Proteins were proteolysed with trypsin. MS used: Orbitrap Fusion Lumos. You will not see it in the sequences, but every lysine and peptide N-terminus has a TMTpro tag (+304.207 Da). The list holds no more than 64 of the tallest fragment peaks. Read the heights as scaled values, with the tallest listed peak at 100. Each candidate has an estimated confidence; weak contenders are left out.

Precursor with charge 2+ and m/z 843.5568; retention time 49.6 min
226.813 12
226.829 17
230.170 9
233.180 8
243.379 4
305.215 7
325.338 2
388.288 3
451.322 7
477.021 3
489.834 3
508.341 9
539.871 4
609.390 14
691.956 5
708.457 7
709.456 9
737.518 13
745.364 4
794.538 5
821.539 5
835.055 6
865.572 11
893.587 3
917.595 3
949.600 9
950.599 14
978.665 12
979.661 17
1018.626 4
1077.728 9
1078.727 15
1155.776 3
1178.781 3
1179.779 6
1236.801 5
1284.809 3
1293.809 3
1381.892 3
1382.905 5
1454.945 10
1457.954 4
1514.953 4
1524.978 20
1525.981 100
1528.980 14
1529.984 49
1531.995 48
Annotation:
451.322 y1
508.341 y2
609.390 y3
708.457 y4
821.539 y5
949.600 y7
737.518 b1
794.538 b2
865.572 b3
978.665 b4
489.834 b4²⁺
1077.728 b5
1178.781 b6
305.215 tag ion
Best candidate: KGAIVTGK
Estimated probability: 0.99
Other possibilities: none found
Modifications: only the fixed ones; Molecular formula: C58[13C]21H139N13[15N]6O19; Calculated monoisotopic mass: 1685.1021 Da; Precursor mass error: -1.8 ppm; Matched intensity: 21%; Cleavages seen: 7 of 7; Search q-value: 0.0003